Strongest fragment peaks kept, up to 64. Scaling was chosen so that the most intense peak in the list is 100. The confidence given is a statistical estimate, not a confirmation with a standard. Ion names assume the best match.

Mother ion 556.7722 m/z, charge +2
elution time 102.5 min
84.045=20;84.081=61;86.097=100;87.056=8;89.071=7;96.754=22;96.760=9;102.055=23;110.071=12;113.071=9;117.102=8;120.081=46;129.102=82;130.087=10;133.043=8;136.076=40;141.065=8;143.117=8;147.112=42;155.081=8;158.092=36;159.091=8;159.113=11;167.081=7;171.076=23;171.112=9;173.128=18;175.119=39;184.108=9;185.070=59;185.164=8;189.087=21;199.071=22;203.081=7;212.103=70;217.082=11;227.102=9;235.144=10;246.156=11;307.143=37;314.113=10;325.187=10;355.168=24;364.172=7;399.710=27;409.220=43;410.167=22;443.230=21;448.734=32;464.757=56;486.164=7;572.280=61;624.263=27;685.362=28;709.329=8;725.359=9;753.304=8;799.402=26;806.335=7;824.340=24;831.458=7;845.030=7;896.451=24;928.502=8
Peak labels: 175.119 -> y1+ | 246.156 -> y2+ | 409.220 -> y3+ | 572.280 -> y4+ | 685.362 -> y5+ | 799.402 -> y6+ | 896.451 -> y7+ | 448.734 -> y7++ | 217.082 -> b2+ | 158.092 -> y1-NH3+ | 199.071 -> b2-H2O+ | 410.167 -> b4-H2O+ | 102.055 -> a1+ | 189.087 -> a2+ | 325.187 -> internal-PNL | 84.045 -> imm E-H2O | 86.097 -> imm L/I | 87.056 -> imm N | 136.076 -> imm Y
Peptide candidates: {"ESPNLYYAR": 0.99}
PTMs: none
Elemental formula: C50H73N13O16
Error: +0.0 ppm
Share of listed intensity explained: 40%
Cleavages seen: 7 of 8
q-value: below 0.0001
From protein: Uncharacterized protein (TRIADDRAFT_64182, B3S4P9)
Measured neutral mass: 1111.530 Da
Order not shown by the fragments: E1-S2

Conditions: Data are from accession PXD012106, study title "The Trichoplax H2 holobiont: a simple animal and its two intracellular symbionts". The sample was sourced from Trichoplax sp. H2. Recorded for this sample: material: whole animals. Digest: trypsin. Mass spectrometer Q Exactive, fragmentation HCD.